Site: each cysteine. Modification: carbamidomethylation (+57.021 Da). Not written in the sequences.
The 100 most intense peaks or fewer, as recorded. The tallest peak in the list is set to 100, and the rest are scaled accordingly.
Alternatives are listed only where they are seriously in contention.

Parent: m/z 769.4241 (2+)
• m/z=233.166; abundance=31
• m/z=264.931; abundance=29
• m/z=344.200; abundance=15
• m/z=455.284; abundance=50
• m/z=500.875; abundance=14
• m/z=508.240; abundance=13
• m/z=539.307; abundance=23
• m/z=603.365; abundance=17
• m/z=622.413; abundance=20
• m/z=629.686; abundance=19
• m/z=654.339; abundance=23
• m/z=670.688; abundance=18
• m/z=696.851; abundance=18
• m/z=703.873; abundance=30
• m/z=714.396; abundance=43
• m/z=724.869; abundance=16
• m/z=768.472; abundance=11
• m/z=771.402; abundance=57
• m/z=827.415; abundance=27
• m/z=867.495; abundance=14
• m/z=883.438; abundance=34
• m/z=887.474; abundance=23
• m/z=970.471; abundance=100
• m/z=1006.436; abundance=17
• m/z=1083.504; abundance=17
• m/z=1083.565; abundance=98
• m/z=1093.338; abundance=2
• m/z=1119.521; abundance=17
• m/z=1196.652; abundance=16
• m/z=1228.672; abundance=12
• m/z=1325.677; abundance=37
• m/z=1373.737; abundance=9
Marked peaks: 883.438 = y6 | 970.471 = y7 | 1083.565 = y8 | 1196.652 = y9 | 1325.677 = y10 | 455.284 = b4 | 1228.672 = b10 | 654.339 = y10-H2O^2+ | 703.873 = y11-H2O^2+ | 867.495 = b8-H2O | 1373.737 = b11-H2O
Rank 1: IVELLSETEK[hydroxyisobutyryl]YK 0.80 or IVELLSETEKYK[hydroxyisobutyryl] 0.05 or other 0.15
Same sequence; the site is what is uncertain.
Protein: A-kinase anchor protein 9 (Akap9, Q70FJ1)
Organism: Mus musculus
Observed mass: 1536.834 Da

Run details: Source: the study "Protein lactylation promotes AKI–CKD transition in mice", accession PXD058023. Sample source (organism): Mus musculus. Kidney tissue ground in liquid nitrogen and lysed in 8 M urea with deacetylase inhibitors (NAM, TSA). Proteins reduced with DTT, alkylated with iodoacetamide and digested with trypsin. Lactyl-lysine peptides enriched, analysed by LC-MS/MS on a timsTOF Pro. The sample: material: kidney. For digestion, trypsin was used. The data come from timsTOF Pro. The software merged each recognised isotope cluster into one peak at charge 1.